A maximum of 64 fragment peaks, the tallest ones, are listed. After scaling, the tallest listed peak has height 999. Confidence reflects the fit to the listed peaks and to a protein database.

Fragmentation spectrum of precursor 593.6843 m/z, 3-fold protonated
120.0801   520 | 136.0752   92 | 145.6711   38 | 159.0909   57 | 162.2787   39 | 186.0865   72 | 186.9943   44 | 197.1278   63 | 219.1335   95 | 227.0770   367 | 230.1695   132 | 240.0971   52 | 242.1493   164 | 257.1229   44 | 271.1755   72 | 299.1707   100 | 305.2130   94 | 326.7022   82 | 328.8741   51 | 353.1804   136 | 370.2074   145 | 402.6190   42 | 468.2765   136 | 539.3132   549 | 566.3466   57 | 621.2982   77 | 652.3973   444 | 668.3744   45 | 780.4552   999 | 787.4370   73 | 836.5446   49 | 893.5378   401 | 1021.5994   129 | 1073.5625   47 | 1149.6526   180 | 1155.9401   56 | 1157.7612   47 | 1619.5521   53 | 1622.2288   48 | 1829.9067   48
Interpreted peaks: 219.1335 y2 +IS; 468.2765 b1 +(+304.21)-Y; 539.3132 b2 +A; 652.3973 b3 +L; 780.4552 b4 +Q; 893.5378 b5 +L; 1021.5994 b6 +Q; 1149.6526 b7 +Q; 186.0865 int(QG); 242.1493 int(LQ); 257.1229 int(QQ); 299.1707 int(IQG); 370.2074 int(QLQ); 136.0752 Y immonium; 305.2130 cleaved tag
Suggested sequence: (+304.21)-YALQLQQIQGLIS (high)
Mods: a TMTpro tag on the N-terminus
Molecular formula: C75[13C]7H136N18[15N]2O23
Error: +2.7 ppm
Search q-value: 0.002
Measured neutral mass: 1778.031 Da
Cleavage: one end was not made by the enzyme
Order not shown by the fragments: I8-L11, I12-S13

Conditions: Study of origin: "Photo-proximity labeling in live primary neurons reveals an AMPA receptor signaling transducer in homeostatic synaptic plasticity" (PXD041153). Taxonomy: Rattus norvegicus. Experimental condition: material: primary neurons. Cleavage enzyme: trypsin. The data come from Orbitrap Exploris 480. Fragment m/z values are singly charged equivalents where a charge could be assigned, and as recorded otherwise.